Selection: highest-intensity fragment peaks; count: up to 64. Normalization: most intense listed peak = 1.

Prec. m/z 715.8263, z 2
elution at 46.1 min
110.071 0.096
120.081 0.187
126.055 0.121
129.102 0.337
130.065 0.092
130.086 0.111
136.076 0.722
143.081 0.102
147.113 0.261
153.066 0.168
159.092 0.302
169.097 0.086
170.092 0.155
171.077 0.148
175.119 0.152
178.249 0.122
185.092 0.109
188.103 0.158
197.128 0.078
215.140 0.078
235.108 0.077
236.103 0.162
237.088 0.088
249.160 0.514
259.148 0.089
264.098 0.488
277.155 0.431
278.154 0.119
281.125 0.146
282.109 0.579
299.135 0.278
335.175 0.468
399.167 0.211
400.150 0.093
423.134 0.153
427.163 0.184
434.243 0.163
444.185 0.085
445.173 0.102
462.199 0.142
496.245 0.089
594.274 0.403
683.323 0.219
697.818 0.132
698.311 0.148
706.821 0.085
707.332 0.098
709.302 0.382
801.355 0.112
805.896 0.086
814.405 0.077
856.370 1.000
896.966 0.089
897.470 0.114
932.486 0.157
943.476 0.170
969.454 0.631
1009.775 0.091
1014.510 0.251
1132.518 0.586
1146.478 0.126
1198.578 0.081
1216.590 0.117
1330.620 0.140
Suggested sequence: (ac)-QQYIFDC(cam)VGMK (0.75) / none of these (0.25)
Neutral mass: 1429.638 Da
Peak annotations: y1 = 147.113 | y2 = 278.154 | y3 = 335.175 | y4 = 434.243 | y5 = 594.274 | y6 = 709.302 | y7 = 856.370 | y8 = 969.454 | y9 = 1132.518 | b1 = 171.077 | b2 = 299.135 | b3 = 462.199 | y1-H2O = 129.102 | y1-NH3 = 130.086 | b2-H2O = 281.125 | b2-NH3 = 282.109 | b3-H2O = 444.185 | b3-NH3 = 445.173 | a1 = 143.081 | precursor-H2O(2+) = 706.821 | internal-YI-CO = 249.160 | internal-YI = 277.155 | internal-FDC(cam) = 423.134 | immonium F = 120.081 | immonium Y = 136.076

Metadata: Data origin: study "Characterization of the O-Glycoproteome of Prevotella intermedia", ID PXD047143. The material is from Prevotella intermedia ATCC 25611 = DSM 20706. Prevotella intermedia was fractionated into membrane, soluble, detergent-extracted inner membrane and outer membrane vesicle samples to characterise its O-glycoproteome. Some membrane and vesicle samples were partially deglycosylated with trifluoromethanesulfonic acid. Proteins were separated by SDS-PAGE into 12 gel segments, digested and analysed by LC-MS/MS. Sample details: strain: ATCC 25611. Digest: trypsin. The spectra were recorded on Orbitrap Fusion Lumos.